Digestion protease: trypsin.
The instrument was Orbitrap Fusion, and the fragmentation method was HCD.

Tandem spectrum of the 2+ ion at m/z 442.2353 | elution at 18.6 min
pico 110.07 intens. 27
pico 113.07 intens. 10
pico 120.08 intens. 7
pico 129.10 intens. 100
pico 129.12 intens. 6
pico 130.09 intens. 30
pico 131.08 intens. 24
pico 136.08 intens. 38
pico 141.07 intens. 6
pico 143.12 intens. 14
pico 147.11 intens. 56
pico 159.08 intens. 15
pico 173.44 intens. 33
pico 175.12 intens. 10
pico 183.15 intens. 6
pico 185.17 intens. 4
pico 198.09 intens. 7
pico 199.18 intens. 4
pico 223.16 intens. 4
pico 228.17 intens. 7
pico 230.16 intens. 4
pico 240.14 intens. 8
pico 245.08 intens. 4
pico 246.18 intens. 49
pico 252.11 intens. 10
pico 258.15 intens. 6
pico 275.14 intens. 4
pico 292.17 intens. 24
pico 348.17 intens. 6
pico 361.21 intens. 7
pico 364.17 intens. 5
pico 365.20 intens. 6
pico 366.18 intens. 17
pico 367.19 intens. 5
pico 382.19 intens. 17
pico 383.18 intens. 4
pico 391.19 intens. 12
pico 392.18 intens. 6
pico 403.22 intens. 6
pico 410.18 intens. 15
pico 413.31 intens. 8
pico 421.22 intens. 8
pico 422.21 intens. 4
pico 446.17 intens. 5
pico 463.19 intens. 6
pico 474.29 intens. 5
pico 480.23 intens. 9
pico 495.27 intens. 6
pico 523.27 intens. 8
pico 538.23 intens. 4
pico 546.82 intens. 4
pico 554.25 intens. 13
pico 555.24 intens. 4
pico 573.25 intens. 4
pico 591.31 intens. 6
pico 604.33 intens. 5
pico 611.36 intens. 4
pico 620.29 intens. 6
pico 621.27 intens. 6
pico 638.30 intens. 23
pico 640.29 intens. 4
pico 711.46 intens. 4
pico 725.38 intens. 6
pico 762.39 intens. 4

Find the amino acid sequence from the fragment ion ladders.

A neutral mass of 882.456 Da follows from the precursor at m/z 442.2353 with charge 2+.

y ions read from the C-terminal end; the starting point is water plus a proton (19.018):
y1 147.11: +128.09 = K
y2 246.18: +99.07 = V
y3 361.21: +115.03 = D
y4 474.29: +113.08 = L/I
y5 611.36: +137.07 = H
End of the y ladder to MH+: 272.10 = a stretch of undetermined residues

b series (read from the N-terminus; start 1.007, a proton):
b2 159.08: +158.07 = a gap (could be A + S, or G + T, in either order)
b4 410.18: +251.10 = a gap (could be H + N, in either order)
b5 523.27: +113.09 = L/I
b6 638.30: +115.03 = D
The last b ion falls 227.15 short of MH+ minus water, which corresponds to a gap (could be A + R, or K + V, in either order)

The complement of y 611.36 lies 114.03 from b 159.08: N

So far the sequence reads [158.07]NHLDVK, with masses in place of the unread parts. Any L could be I.

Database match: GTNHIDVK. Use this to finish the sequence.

158.07 = GT (calculated 158.069)
Calculated mass 882.456 Da; observed 882.456 Da.

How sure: near certain, 99%
Peak labels: 129.10 [y1-H2O], 147.11 [y1], 246.18 [y2], 130.09 [y1-NH3], 110.07 [H immonium], 131.08 [a2], 638.30 [b6], 366.18 [int(HID)], 382.19 [a4], 159.08 [b2], 410.18 [b4], 523.27 [b5], 361.21 [y3], 228.17 [y2-H2O], 141.07 [b2-H2O], 365.20 [int(NHI)], 621.27 [b6-NH3], 620.29 [b6-H2O], 474.29 [y4], 611.36 [y5]